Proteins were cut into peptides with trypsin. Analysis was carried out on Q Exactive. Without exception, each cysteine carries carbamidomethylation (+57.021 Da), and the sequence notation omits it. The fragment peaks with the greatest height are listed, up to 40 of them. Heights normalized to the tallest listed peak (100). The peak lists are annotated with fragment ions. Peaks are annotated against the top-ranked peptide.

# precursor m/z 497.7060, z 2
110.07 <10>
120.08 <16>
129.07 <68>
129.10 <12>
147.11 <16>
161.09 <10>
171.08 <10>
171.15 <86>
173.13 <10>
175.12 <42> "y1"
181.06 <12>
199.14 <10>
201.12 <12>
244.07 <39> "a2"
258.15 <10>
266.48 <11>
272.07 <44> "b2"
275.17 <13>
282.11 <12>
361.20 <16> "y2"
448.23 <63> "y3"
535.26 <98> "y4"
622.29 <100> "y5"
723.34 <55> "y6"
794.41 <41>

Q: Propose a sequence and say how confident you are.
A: [-17.0265]-QCTSSSWR (confidence 99%)

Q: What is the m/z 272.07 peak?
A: m/z 272.07, ion b2, the first 2 residues (QC), charge 1+.

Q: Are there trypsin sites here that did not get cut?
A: None were missed.

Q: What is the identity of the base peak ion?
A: m/z 622.29 represents y5, namely the last 5 residues (SSSWR), charge 1+.

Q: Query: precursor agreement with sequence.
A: Calculation gives m/z 497.7060, hence an error of 0.0 ppm.